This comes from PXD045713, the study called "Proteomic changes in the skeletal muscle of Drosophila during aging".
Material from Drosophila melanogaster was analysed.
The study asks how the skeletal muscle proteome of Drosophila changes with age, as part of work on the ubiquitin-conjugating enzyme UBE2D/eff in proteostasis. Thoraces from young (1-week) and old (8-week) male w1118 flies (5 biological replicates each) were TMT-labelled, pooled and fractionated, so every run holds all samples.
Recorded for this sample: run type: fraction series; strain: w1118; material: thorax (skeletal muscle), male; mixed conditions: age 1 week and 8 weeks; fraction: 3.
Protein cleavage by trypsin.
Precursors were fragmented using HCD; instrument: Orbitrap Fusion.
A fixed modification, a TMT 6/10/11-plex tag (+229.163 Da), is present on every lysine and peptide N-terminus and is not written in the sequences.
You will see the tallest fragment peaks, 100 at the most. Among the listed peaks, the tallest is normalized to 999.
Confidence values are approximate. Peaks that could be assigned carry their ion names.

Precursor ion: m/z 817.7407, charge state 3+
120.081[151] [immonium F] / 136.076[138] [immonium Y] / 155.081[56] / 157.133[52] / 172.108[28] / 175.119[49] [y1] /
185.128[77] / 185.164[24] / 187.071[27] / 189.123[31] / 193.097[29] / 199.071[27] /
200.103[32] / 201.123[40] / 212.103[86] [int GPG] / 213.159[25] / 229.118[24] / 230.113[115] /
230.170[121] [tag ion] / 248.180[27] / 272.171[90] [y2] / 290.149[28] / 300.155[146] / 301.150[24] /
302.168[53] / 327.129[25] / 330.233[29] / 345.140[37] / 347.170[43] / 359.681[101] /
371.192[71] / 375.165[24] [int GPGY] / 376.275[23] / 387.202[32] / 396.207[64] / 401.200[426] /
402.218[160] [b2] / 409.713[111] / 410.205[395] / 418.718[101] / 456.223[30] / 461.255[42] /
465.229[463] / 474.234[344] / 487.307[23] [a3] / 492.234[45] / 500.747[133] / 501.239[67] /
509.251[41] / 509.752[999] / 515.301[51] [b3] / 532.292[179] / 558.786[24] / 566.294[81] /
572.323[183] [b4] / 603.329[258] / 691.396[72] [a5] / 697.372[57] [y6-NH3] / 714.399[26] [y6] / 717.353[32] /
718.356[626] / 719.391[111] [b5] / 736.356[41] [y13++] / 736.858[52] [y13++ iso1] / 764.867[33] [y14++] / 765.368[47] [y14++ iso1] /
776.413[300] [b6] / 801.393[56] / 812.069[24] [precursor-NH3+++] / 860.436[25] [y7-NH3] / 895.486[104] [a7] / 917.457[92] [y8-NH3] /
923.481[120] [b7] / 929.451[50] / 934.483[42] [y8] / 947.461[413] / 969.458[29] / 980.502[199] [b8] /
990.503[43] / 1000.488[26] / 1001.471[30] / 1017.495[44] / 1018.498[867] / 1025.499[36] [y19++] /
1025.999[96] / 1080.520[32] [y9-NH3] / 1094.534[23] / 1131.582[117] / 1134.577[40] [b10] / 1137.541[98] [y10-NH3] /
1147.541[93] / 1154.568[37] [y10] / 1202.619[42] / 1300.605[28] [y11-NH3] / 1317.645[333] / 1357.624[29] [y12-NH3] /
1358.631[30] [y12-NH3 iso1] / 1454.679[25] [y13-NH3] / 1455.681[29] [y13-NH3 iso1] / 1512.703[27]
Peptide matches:
1. GDLGFGFGPGYGYGYGQTRPR | secure, 99%
Calculated monoisotopic mass: 2450.1970 Da
Mass error: +1.3 ppm
Precursor neutral mass: 2450.200 Da